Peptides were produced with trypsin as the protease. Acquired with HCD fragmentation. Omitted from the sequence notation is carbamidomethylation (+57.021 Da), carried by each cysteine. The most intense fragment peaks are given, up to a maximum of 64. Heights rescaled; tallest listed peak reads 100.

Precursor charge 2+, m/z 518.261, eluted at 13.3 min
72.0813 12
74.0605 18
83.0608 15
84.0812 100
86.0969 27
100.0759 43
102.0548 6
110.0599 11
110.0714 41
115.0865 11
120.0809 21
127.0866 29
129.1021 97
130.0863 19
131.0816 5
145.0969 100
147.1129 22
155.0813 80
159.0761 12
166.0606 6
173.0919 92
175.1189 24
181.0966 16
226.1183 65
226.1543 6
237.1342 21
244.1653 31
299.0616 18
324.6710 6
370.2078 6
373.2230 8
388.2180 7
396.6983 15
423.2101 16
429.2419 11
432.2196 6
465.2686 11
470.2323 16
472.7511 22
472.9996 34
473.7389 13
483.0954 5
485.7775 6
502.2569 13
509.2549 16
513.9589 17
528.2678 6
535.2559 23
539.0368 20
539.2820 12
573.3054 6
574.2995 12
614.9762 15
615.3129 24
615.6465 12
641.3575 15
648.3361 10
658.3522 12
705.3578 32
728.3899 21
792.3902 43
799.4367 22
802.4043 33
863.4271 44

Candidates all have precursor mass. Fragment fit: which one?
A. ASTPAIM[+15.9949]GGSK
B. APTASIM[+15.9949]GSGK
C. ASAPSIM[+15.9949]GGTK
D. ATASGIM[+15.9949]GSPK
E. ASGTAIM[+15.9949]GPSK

D, i.e. ATASGIM[+15.9949]GSPK. Ion matches (b and y): 2 for A, 1 for B, 2 for C, 12 for D and 6 for E.

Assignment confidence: 99%
Peak annotations: T immonium (74.06); K-NH3 immonium (84.08); L/I immonium (86.10); y1-H2O (129.10); y1-NH3 (130.09); internal-AS-CO (131.08); a2 (145.10); y1 (147.11); b2-H2O (155.08); internal-AS (159.08); b2 (173.09); b3-H2O (226.12); y2-H2O (226.15); y2 (244.17); y6^2 (324.67); y4-H2O (370.21); y4 (388.22); y8^2 (396.70); y9-H2O^2 (423.21); y9^2 (432.22); y10-H2O^2 (473.74); parent-H2O^2 (509.25); y5 (535.26); y7-CH4SO (641.36); y6 (648.34); y7 (705.36); y8-CH4SO (728.39); y8 (792.39); y9 (863.43)